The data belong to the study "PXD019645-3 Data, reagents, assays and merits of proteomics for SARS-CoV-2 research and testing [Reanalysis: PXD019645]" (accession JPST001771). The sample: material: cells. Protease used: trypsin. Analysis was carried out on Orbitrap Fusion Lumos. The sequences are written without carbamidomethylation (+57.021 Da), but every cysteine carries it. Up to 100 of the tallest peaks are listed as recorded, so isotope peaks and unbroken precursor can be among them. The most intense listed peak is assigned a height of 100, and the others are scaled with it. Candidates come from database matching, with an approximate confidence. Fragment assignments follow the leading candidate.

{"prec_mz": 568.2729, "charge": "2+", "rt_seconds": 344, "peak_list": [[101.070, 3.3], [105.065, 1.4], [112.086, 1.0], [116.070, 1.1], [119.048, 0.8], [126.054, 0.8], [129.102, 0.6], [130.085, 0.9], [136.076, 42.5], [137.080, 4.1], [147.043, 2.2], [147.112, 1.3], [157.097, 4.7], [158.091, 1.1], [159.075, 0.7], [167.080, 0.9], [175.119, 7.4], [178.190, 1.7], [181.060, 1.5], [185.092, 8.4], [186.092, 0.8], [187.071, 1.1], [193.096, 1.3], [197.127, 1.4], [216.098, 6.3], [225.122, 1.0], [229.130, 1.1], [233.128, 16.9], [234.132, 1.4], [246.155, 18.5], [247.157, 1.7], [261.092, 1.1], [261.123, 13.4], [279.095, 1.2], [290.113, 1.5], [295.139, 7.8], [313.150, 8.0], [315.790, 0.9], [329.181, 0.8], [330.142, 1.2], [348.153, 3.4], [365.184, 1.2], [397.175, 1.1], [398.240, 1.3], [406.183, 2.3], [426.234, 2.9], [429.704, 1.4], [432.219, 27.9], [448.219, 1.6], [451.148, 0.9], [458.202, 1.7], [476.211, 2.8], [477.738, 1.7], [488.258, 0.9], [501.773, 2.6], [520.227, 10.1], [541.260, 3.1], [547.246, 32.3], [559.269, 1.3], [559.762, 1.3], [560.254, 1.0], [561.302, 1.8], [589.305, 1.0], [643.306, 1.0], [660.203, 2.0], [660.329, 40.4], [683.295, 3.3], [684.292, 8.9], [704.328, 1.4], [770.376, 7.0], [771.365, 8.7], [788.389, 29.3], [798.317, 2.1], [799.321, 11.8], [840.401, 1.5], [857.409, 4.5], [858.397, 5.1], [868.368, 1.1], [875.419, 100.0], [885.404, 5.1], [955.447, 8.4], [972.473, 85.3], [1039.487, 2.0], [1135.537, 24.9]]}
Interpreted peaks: 175.119 [y(1)]; 246.155 [y(2)]; 432.219 [y(4)]; 547.246 [y(5)]; 660.329 [y(6)]; 788.389 [y(7)]; 875.419 [y(8)]; 972.473 [y(9)]; 261.123 [b(2)]; 348.153 [b(3)]; 476.211 [b(4)]; 704.328 [b(6)]; 158.091 [y(1)-NH3]; 229.130 [y(2)-NH3]; 643.306 [y(6)-NH3]; 770.376 [y(7)-H2O]; 771.365 [y(7)-NH3]; 857.409 [y(8)-H2O]; 858.397 [y(8)-NH3]; 429.704 [y(8)-NH3²⁺]; 955.447 [y(9)-NH3]; 477.738 [y(9)-H2O²⁺]; 330.142 [b(3)-H2O]; 458.202 [b(4)-H2O]; 233.128 [a(2)]; 448.219 [a(4)]; 559.269 [parent-H2O²⁺]; 559.762 [parent-NH3²⁺]; 1135.537 [parent]; 157.097 [int PS-CO]; 159.075 [int GE-CO]; 167.080 [int PS-H2O]; 185.092 [int PS]; 187.071 [int GE]; 216.098 [int SQ]; 295.139 [int PSQ-H2O]; 313.150 [int PSQ]; 329.181 [int SQL]; 426.234 [int PSQL]; 541.260 [int PSQLD]; 101.070 [imm Q]; 112.086 [imm R-NH3]; 136.076 [imm Y]; 137.080 [imm Y+i]; 234.132 [a(2)+i]; 247.157 [y(2)+i]
Possible sequences: {"YPSQLDGEAR": 0.99}
Mods: none
Share of listed intensity explained: 87%
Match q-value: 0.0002
Order taken from the database: G7-E8